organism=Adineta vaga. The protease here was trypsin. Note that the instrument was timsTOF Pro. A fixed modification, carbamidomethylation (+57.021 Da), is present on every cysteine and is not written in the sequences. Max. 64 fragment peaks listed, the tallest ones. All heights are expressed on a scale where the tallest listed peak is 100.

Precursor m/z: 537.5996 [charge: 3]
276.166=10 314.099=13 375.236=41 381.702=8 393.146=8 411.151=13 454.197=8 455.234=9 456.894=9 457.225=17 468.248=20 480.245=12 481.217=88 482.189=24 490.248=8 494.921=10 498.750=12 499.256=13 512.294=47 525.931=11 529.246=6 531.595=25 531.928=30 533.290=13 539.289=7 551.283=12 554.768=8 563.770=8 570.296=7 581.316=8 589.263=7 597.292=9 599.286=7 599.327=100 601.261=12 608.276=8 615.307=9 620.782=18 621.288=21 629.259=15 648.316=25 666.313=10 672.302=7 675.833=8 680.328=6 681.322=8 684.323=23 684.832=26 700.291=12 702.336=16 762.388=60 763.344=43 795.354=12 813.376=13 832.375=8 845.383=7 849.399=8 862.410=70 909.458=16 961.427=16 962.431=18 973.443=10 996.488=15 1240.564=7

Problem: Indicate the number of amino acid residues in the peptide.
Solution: 13 residues.

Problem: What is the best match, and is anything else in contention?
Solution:
  ELDKESFYSHVTR, probability 95%

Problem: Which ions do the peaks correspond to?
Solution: 276.166: y2; 375.236: y3; 381.702: y6^2; 455.234: y7^2; 456.894: y11^3; 468.248: b4-H2O; 498.750: y8^2; 499.256: y8^2 iso1; 512.294: y4; 531.595: p-H2O^3; 531.928: p-NH3^3; 581.316: y5-H2O; 597.292: b5-H2O; 599.327: y5; 675.833: y11-H2O^2; 684.323: b6-H2O; 684.832: y11^2; 702.336: b6; 762.388: y6; 832.375: b7-NH3; 849.399: b7; 909.458: y7; 996.488: y8